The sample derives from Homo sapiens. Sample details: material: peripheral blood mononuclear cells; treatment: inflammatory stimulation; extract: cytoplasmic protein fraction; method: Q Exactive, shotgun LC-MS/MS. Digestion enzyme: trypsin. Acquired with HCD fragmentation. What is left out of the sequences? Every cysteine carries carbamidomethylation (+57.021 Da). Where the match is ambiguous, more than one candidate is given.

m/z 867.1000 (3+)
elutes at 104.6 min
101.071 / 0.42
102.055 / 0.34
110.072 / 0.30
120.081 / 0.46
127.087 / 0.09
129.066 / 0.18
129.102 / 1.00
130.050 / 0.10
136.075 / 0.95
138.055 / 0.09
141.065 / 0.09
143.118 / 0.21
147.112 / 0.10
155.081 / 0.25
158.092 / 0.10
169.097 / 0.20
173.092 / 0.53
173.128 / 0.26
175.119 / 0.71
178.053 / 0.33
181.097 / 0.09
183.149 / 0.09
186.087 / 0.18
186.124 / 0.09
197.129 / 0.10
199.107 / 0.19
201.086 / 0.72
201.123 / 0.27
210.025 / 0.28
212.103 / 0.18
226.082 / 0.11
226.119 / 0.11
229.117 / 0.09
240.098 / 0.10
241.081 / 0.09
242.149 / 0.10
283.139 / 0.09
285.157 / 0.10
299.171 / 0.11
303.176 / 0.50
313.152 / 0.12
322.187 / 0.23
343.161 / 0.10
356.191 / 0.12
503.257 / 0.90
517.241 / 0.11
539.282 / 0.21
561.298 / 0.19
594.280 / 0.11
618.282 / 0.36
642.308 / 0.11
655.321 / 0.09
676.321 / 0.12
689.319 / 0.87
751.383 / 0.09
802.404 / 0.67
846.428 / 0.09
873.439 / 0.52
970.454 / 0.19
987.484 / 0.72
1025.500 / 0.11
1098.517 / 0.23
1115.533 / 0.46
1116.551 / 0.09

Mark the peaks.
175.119 is y1 +R, 303.176 is y2 +Q, 503.257 is y4 +AE, 618.282 is y5 +D, 689.319 is y6 +A, 802.404 is y7 +I, 873.439 is y8 +A, 987.484 is y9 +N, 1115.533 is y10 +Q, 201.086 is b2 +AE, 642.308 is b6, 158.092 is y1-NH3, 970.454 is y9-NH3, 1098.517 is y10-NH3, 173.092 is a2, 186.087 is AN internal, 201.123 is ID-CO internal, 229.117 is ID internal, 242.149 is LQ internal, 299.171 is ANL internal, 343.161 is IDN internal, 356.191 is NLQ internal, 101.071 is Q immonium, 102.055 is E immonium

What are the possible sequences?
AEIDNVKKQCANLQNAIADAEQR
ID confidence: very high, 99%

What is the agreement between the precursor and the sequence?
Computed m/z 867.1013, giving -1.5 ppm error.

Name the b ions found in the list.
b2 and b6.

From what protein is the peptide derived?
Keratin, type II cytoskeletal 5 (KRT5, P13647), residues 398 to 420.

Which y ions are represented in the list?
y1, y2, y4, y5, y6, y7, y8, y9 and y10.